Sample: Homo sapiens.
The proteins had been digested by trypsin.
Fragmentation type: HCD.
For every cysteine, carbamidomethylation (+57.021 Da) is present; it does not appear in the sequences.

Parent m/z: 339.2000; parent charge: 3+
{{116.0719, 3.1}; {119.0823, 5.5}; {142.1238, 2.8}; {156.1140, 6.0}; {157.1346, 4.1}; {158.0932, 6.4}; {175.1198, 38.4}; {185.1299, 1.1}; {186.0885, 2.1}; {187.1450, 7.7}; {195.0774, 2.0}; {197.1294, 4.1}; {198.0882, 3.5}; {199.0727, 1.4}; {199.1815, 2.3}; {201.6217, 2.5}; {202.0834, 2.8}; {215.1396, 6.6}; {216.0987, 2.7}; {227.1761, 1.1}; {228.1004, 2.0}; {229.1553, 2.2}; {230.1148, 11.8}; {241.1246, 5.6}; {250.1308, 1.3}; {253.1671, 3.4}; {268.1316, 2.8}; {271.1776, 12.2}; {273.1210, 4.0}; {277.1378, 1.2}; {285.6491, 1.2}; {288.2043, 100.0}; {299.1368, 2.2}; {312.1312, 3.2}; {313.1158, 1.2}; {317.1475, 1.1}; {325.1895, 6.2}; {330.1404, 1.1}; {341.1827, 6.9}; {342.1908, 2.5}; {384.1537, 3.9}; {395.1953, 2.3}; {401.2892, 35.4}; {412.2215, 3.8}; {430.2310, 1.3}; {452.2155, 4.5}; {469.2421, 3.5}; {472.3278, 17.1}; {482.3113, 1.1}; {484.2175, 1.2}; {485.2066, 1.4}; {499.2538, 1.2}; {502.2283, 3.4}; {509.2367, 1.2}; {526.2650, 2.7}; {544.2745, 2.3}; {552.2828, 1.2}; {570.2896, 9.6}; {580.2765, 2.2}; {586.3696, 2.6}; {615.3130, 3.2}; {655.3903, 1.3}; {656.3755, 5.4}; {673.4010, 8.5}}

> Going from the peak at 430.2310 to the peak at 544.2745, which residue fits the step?
The spacing comes out at 114.0435. That corresponds to asparagine (N), residue mass 114.0429.

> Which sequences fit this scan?
ITQSNAILR, probability 0.90

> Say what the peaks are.
  157.1346 internal-AI-CO
  158.0932 y1-NH3
  175.1198 y1
  185.1299 internal-AI
  186.0885 internal-NA
  187.1450 a2
  197.1294 b2-H2O
  198.0882 internal-QS-H2O
  199.1815 internal-IL-CO
  202.0834 internal-SN
  215.1396 b2
  216.0987 internal-QS
  227.1761 internal-IL
  230.1148 internal-TQ
  271.1776 y2-NH3
  273.1210 internal-SNA
  288.2043 y2
  299.1368 internal-TQS-H2O
  312.1312 internal-QSN-H2O
  317.1475 internal-TQS
  325.1895 b3-H2O
  330.1404 internal-QSN
  401.2892 y3
  412.2215 b4-H2O
  430.2310 b4
  472.3278 y4
  526.2650 b5-H2O
  544.2745 b5
  586.3696 y5
  615.3130 b6
  655.3903 y6-H2O
  656.3755 y6-NH3
  673.4010 y6

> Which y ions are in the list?
y1, y2, y3, y4, y5 and y6.

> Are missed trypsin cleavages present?
No missed sites.

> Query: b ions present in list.
b2, b4, b5 and b6.